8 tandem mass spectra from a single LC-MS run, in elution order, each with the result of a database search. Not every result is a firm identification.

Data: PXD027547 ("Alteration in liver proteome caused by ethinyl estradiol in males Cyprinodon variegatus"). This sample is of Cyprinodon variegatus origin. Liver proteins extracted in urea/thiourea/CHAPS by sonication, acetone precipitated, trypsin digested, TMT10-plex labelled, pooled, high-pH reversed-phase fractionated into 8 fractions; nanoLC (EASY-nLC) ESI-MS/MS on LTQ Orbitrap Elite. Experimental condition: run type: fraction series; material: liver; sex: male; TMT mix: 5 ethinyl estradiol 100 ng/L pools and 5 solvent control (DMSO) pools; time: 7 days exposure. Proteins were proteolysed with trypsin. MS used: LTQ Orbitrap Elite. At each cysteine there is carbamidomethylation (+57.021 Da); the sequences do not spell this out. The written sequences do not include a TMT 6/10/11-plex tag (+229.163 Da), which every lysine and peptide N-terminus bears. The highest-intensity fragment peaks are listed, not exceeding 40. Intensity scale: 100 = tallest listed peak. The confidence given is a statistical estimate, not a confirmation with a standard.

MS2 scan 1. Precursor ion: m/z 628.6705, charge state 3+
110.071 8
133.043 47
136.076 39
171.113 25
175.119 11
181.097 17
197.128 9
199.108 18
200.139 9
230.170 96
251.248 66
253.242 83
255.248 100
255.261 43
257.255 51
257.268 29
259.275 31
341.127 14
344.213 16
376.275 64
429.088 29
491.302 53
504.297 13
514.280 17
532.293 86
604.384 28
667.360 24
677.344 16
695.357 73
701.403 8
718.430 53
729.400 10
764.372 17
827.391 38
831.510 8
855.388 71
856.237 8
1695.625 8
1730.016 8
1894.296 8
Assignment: NTSYCPTINLDK
How sure: 99%
Mods: only the fixed ones | Theoretical neutral mass: 1882.9864 Da | Precursor mass error: +1.7 ppm | Bonds covered: 9 of 11 | Taxon: Cyprinodon variegatus | Residues whose order the peaks leave open: T2-S3, P6-T7
Ions assigned: y1 +K 376.275; y2 +D 491.302; y3 +L 604.384; y4 +N 718.430; y5 +I 831.510; b1 +N 344.213; b3 +TS 532.293; b4 +Y 695.357; b5 +C 855.388; y4-NH3 701.403; b3-H2O 514.280; b4-H2O 677.344; a3 504.297; a4 667.360; a5 827.391; int PT-CO 171.113; int PT-H2O 181.097; int PT 199.108; C(cam) immonium 133.043; Y immonium 136.076; whole tag 230.170

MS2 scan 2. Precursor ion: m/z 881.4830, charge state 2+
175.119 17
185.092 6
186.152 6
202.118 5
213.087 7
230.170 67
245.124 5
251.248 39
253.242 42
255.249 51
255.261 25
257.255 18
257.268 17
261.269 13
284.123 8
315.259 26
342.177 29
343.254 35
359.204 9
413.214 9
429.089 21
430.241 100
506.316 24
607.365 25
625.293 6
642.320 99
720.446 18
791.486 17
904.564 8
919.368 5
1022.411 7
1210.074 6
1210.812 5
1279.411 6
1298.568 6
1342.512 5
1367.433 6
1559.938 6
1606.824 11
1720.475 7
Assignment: LYTLALTDPDAPSR
How sure: 99%
Mods: only the fixed ones | Theoretical neutral mass: 1760.9512 Da | Precursor mass error: +0.2 ppm | Bonds covered: 10 of 13 | Taxon: Cyprinodon variegatus | Residues whose order the peaks leave open: T7-D8, P9-D10, P12-S13
Ions assigned: y1 +R 175.119; y3 +PS 359.204; y4 +A 430.241; y6 +PD 642.320; b1 +L 343.254; b2 +Y 506.316; b3 +T 607.365; b4 +L 720.446; b5 +A 791.486; b6 +L 904.564; y2-NH3 245.124; y3-NH3 342.177; y4-NH3 413.214; y6-NH3 625.293; a1 315.259; int PS 185.092; int DP 213.087; int PDA 284.123; whole tag 230.170

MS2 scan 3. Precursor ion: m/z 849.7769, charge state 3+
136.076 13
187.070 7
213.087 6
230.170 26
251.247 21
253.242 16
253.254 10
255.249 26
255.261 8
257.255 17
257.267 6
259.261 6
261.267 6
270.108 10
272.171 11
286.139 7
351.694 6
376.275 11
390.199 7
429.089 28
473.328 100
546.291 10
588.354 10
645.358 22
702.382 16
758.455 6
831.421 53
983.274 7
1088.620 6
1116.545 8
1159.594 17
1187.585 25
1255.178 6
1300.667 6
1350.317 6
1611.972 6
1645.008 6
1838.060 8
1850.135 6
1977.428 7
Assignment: CVGVGEIDGAIYNPDGIDPK
How sure: 99%
Mods: only the fixed ones | Theoretical neutral mass: 2546.3092 Da | Precursor mass error: -0.1 ppm | Bonds covered: 12 of 19 | Taxon: Cyprinodon variegatus | Residues whose order the peaks leave open: V2-G3, I7-G9, Y12-D15, G16-I17
Ions assigned: y1 +K 376.275; y2 +P 473.328; y3 +D 588.354; y5 +GI 758.455; b1 +C 390.199; b3 +VG 546.291; b4 +V 645.358; b5 +G 702.382; b6 +E 831.421; b9 +IDG 1116.545; b10 +A 1187.585; b11 +I 1300.667; a10 1159.594; int GE 187.070; int PD 213.087; int PDG 270.108; int VGE 286.139; Y immonium 136.076; whole tag 230.170

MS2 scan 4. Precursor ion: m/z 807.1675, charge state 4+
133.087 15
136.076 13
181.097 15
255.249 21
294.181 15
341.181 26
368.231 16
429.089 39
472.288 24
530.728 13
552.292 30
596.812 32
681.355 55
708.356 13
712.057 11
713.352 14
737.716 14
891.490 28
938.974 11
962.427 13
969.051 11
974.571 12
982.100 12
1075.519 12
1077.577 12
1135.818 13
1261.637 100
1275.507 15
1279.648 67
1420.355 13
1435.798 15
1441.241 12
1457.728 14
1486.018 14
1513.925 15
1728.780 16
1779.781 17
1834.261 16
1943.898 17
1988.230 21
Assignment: ADHQPLTEASYVNIPTIALCNTDSPLR
How sure: 90%
Mods: only the fixed ones | Theoretical neutral mass: 3224.6339 Da | Precursor mass error: +2.2 ppm | Bonds covered: 8 of 26 | Taxon: Cyprinodon variegatus | Residues whose order the peaks leave open: A1-Q4, P5-L6, T7-A9, Y11-I14, P15-A18, C20-D23, S24-R27
Ions assigned: y4 472.288; y8 962.427; y9 +L 1075.519; y13 1457.728; b4 681.355; b4++ 341.181; b6 +PL 891.490; b9++ +TEA 596.812; b10 +S 1279.648; y3-NH3 368.231; b8-H2O++ 552.292; b10-H2O 1261.637; b11-NH3++ 713.352; Y immonium 136.076

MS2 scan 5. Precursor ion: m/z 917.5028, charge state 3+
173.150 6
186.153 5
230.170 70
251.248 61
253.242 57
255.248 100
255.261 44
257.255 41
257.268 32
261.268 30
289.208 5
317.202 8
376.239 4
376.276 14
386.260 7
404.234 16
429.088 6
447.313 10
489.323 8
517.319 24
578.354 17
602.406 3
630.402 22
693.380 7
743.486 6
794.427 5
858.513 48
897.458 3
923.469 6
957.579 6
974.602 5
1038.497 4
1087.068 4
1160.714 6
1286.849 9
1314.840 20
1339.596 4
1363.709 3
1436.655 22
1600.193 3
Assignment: SSILLDVKPWDDETDMAK
How sure: 50%
Close rivals: SSLLLDVKPWDDETDMAK (50%)
These differ only by I and L, which have the same mass.
Ions assigned (first sequence): y1 +K 376.276; y2 +A 447.313; y3 +M 578.354; y4 +D 693.380; y5 +T 794.427; y6 +E 923.469; y7 +D 1038.497; y9 +WD 1339.596; y10 +P 1436.655; y11++ +K 897.458; b1 +S 317.202; b2 +S 404.234; b3 +I 517.319; b4 +L 630.402; b5 +L 743.486; b6 +D 858.513; b7 +V 957.579; b8 +K 1314.840; b15++ 1087.068; a1 289.208; a2 376.239; a3 489.323; a4 602.406; a8 1286.849; whole tag 230.170

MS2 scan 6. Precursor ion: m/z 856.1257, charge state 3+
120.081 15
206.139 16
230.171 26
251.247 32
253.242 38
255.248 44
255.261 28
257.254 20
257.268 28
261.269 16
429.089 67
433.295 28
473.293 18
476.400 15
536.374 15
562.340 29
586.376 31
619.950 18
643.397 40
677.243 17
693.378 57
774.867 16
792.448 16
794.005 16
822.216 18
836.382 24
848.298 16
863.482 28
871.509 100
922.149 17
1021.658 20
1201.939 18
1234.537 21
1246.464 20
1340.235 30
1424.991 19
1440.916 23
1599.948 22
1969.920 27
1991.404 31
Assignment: GSVIGIDLGTTNSCVAVMEGK
How sure: 90%
Mods: only the fixed ones | Theoretical neutral mass: 2565.3548 Da | Precursor mass error: +0.2 ppm | Bonds covered: 9 of 20 | Residues whose order the peaks leave open: G1-V3, I6-D7, L8-V15, G20-K21
Ions assigned: y2 +GK 433.295; y3 +E 562.340; y4 +M 693.378; y5 +V 792.448; y6 +A 863.482; b3 +GSV 473.293; b4 +I 586.376; b5 +G 643.397; b7 +ID 871.509; whole tag 230.171

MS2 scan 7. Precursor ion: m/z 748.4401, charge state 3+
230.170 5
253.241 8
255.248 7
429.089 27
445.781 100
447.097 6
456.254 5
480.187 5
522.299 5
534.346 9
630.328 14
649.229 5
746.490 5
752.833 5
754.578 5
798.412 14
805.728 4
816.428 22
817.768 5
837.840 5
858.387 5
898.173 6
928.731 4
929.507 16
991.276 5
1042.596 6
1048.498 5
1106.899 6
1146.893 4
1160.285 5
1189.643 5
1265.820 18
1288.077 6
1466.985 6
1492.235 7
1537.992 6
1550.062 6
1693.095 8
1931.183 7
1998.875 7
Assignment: EVGDVSILVNNAGIVTGK
How sure: 90%
Mods: only the fixed ones | Theoretical neutral mass: 2242.2938 Da | Precursor mass error: +2.1 ppm | Bonds covered: 6 of 17 | Taxon: Cyprinodon variegatus | Residues whose order the peaks leave open: E1-D4, V5-S6, V9-G13, I14-V15, T16-K18
Ions assigned: y3 +TGK 534.346; y5 +IV 746.490; b4 630.328; b6 +VS 816.428; b7 +I 929.507; b8 +L 1042.596; b6-H2O 798.412; whole tag 230.170

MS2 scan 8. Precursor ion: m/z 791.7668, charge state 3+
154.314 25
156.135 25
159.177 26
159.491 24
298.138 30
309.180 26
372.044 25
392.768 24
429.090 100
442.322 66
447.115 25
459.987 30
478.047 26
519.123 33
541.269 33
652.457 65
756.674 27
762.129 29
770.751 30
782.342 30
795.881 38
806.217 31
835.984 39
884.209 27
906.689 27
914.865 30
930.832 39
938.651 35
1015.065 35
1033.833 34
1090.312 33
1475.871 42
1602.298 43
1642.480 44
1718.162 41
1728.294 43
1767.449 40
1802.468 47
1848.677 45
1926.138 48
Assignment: LVPLLEAGDIIIDGGNSEYR
How sure: 60%
Close rivals: none of these (40%)
Ions assigned: y7 782.342; b2 +LV 442.322; b4 +PL 652.457; y15-H2O++ 795.881